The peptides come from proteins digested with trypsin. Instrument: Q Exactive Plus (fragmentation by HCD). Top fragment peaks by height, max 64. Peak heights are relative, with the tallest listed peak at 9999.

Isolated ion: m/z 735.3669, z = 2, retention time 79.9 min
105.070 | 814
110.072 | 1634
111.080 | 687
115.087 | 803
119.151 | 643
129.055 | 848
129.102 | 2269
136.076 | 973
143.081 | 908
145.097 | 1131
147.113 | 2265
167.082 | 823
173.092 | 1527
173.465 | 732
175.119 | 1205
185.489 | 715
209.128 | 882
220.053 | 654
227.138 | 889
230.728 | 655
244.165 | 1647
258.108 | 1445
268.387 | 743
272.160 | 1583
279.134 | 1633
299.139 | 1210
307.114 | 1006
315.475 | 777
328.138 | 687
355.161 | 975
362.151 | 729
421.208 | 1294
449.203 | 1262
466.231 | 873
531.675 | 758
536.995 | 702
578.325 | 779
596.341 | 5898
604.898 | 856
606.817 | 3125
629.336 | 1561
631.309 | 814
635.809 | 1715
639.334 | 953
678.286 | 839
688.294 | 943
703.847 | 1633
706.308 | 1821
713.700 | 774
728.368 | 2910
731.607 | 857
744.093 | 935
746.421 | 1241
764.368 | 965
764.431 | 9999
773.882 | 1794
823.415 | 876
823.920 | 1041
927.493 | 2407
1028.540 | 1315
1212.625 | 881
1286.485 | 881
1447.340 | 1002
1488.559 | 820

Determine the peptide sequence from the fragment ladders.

The neutral mass of the precursor (m/z 735.3669, 2+) is 1468.719 Da.

The y series goes from the C-terminus, and its starting value is water plus a proton (19.018):
y1 147.113: +128.095 = K
y2 244.165: +97.052 = P
y(n) 596.341: +352.176 = a stretch of undetermined residues
y(n) 764.431: +168.090 = a gap, perhaps A + P
y(n) 927.493: +163.062 = Y
y(n) 1028.540: +101.047 = T
y(n) 1212.625: +184.085 = a gap, perhaps P + S
From the last y ion up to MH+: 257.10 = a gap, perhaps A + W, or E + Q

We read the b series from the N-terminus, starting from a proton (1.007):
b2 143.081: +142.074 = a gap consistent with A + A
b3 258.108: +115.027 = D
b4 355.161: +97.053 = P
b(n) 706.308: +351.147 = a stretch of undetermined residues

Joining the ladders at b 355.161 and y 1028.540: 87.03 = S

The steps fix <142.074>DPSTY<168.090><352.176>PK, where a mass stands for residues that they leave open.

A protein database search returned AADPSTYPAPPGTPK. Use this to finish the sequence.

AA accounts for the 142.074 gap (calc. 142.074).
PA accounts for the 168.090 gap (calc. 168.090).
PPGT accounts for the 352.176 gap (calc. 352.175).
Total: 1468.720 Da calculated, 1468.719 Da from the precursor.

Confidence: firm, 99%
Interpreted peaks: y8 (764.431); y6 (596.341); y12^2+ (606.817); y9 (927.493); y1-H2O (129.102); y1 (147.113); b7 (706.308); y2 (244.165); b3 (258.108); y10 (1028.540); PSTY internal (449.203); y8-H2O (746.421); b4 (355.161); imm. Y (136.076); b7-H2O (688.294); b2 (143.081); y2-NH3 (227.138); y12 (1212.625); a2 (115.087); y6-H2O (578.325)